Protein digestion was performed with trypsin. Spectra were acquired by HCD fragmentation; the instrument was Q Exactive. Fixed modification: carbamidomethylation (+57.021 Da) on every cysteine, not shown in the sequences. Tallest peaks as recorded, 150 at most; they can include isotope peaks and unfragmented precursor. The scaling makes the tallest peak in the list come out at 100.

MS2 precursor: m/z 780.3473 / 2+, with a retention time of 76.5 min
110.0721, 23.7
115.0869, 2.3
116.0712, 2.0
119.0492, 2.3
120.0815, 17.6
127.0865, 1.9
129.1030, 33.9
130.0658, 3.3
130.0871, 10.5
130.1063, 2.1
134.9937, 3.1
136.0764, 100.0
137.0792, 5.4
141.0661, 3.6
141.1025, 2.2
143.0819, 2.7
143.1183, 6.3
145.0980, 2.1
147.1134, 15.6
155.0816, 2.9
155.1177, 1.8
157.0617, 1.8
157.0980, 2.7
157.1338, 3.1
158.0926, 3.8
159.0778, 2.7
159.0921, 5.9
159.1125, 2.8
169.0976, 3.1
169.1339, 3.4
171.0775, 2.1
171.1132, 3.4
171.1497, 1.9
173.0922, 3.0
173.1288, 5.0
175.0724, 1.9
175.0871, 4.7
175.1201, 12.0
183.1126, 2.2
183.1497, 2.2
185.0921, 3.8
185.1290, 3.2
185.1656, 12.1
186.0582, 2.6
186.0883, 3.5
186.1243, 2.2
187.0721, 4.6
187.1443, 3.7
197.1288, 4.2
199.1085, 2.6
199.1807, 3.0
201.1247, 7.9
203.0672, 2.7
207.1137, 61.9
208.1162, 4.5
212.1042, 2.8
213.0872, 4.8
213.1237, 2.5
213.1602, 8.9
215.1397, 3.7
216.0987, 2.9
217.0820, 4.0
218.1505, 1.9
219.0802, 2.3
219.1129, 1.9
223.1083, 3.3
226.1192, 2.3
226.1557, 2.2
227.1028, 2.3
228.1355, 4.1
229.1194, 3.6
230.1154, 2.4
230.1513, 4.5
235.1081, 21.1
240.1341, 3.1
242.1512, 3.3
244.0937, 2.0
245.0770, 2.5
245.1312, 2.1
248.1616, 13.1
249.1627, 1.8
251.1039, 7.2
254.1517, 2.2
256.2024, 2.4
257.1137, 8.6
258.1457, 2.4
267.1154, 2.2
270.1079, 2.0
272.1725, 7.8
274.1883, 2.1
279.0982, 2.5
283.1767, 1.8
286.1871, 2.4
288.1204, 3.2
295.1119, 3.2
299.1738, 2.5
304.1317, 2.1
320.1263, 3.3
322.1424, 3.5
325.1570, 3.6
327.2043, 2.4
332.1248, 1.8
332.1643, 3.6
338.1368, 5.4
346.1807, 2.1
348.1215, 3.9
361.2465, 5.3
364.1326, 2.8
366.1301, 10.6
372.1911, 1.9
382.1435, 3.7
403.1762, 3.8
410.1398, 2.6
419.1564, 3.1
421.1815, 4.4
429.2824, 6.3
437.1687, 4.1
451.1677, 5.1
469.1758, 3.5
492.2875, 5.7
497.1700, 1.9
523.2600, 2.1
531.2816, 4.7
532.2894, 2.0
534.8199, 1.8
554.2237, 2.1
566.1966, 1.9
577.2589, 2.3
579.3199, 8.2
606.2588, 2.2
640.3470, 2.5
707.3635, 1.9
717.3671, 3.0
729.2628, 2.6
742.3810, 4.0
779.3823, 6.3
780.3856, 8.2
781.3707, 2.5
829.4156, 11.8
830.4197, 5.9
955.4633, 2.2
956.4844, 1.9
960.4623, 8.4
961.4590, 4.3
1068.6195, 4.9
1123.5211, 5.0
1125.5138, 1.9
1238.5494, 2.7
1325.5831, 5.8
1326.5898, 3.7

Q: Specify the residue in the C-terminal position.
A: Lysine [K].

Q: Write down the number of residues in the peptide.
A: Residue count: 13.

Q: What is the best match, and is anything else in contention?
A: AYSDYMSYSMITK
Probability: 99%

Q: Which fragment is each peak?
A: 136.0764: imm. Y | 207.1137: a2+ | 129.1030: y1-H2O+ | 235.1081: b2+ | 147.1134: y1+ | 248.1616: y2+ | 829.4156: y7+ | 366.1301: internal-YSD | 130.0871: y1-NH3+ | 960.4623: y8+ | 579.3199: y5+ | 251.1039: internal-YS | 830.4197: y7+ iso1 | 1325.5831: y11+ | 492.2875: y4+ | 338.1368: internal-SYS | 137.0792: imm. Y iso1 | 361.2465: y3+ | 1123.5211: y9+ | 208.1162: a2+ iso1 | 230.1513: y2-H2O+ | 961.4590: y8+ iso1 | 197.1288: internal-IT-H2O | 437.1687: b4+ | 742.3810: y6+ | 348.1215: internal-YSD-H2O | 1326.5898: y11+ iso1 | 382.1435: internal-YMS | 187.1443: internal-IT-CO | 215.1397: internal-IT | 332.1643: internal-SMI | 469.1758: internal-MSYS | 322.1424: b3+ | 320.1263: internal-SYS-H2O | 223.1083: internal-YS-CO | 295.1119: internal-YM | 419.1564: b4-H2O+ | 364.1326: internal-YMS-H2O | 203.0672: internal-SD | 1238.5494: y10+ | 410.1398: internal-DYM | 279.0982: internal-DY | 219.0802: internal-MS | 267.1154: internal-YM-CO | 245.1312: internal-MI | 130.1063: y1-H2O+ iso1 | 346.1807: internal-MIT | 304.1317: b3-H2O+ | 175.0724: internal-SD-CO | 497.1700: internal-SDYM | 249.1627: y2+ iso1

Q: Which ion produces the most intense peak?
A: What appears at m/z 136.0764 is imm. Y, namely the immonium ion of tyrosine.

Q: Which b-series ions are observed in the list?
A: b2, b3 and b4.